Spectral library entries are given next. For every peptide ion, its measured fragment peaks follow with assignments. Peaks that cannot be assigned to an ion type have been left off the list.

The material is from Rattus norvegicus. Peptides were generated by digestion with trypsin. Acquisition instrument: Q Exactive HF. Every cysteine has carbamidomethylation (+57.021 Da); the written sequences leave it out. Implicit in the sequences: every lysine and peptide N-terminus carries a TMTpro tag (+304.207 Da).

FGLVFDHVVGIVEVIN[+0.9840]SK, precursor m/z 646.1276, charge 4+
110.071 16 immonium H
120.081 5 immonium F
175.071 1 N[+0.9840]S-CO internal
201.123 2 VE-CO internal
203.066 1 N[+0.9840]S internal
229.118 4 VE internal
305.214 4 cleaved tag
451.320 18 y1+
452.283 1 b1+
509.304 1 b2+
538.352 18 y2+
622.389 4 b3+
635.369 7 y3-H2O+
636.354 3 y3-NH3+
653.379 72 y3+
721.457 8 b4+
748.452 3 y4-H2O+
766.463 20 y4+
868.526 4 b5+
983.552 29 b6+
1092.615 18 a7+
1102.599 1 b7-H2O+
1120.610 74 b7+
1191.683 9 a8+
1201.668 2 b8-H2O+
1219.679 54 b8+
1300.740 2 b9-H2O+
1318.748 37 b9+
1347.772 1 a10+
1357.755 2 b10-H2O+
1375.769 100 b10+
1460.858 23 a11+
1470.842 1 b11-H2O+
1488.853 50 b11+
1559.928 3 a12+
1587.921 26 b12+
1688.966 3 a13+
1716.963 37 b13+
1816.032 3 b14+
Estimated probability: 0.99